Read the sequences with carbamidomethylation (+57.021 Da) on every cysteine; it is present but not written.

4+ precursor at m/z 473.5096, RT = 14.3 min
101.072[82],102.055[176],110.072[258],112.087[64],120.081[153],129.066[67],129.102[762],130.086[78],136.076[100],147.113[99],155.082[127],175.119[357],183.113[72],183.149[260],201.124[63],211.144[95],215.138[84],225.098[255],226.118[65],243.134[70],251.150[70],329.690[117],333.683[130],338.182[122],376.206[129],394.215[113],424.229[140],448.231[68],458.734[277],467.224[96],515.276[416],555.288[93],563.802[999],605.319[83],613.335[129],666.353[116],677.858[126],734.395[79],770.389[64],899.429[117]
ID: AKSHLEVPLEENVNRR (0.99)
Calculated monoisotopic mass: 1890.0072 Da; Intensity explained: 74%; Cleavages seen: 9 of 15; Source protein: Coiled-coil domain-containing protein 124 (CCDC124, Q96CT7); Residues: 120-135; Species: Homo sapiens; Precursor neutral mass: 1890.009 Da
Labelled peaks:
102.06: E immonium
110.07: H immonium
112.09: R-NH3 immonium
175.12: y1
183.11: b2-NH3
183.15: int PL-CO
211.14: int PL
215.14: int LE-CO
225.10: int SH
243.13: int LE
251.15: int HL
329.69: y5^2
333.68: b6^2
338.18: int SHL
376.21: y9^3
394.22: y6^2
424.23: b4
458.73: y7^2
467.22: int SHLE
515.28: y8^2
555.29: y9-NH3^2
563.80: y9^2
613.34: y10^2
666.35: b6
677.86: y11^2
734.40: y12^2
770.39: y6-NH3
899.43: y7-NH3

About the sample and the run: Sample organism: Homo sapiens. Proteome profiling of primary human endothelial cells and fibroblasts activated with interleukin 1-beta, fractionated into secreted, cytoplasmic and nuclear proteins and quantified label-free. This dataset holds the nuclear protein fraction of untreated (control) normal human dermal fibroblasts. Conditions of this sample: material: primary fibroblasts; treatment: untreated control; extract: nuclear protein fraction; method: LC-MS/MS Q Exactive, data-dependent, label-free. Digestion protease: trypsin. The experiment used HCD for fragmentation.